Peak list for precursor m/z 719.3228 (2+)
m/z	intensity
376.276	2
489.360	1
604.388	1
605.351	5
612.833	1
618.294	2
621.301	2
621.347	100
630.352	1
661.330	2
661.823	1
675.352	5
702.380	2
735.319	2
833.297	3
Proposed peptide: (+229.16)-DFLPS(+79.97)NLS(+79.97)R
ID confidence: 60%
Lower-ranked matches: n/a
Observed mass: 1436.631 Da
Interpreted peaks: 833.297 -> y_6, 605.351 -> b_3, 735.319 -> y_6-H3PO4

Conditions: The sample is from Plasmodium falciparum 3D7. Sample conditions: strain: 3D7 DiCre PP7-HA:loxP; material: schizonts (saponin-lysed parasite pellet); medium: RPMI 1640 with Albumax II in human erythrocytes; extract: SMOAC phosphopeptide enrichment, basic reversed-phase fractionation; tmt channels: vehicle (DMSO) vs rapamycin-induced PP7 disruption, 5 each; fraction: fraction 4. Digestion of the proteins employed trypsin. Fragmentation was carried out by CID, with Orbitrap Eclipse as the instrument.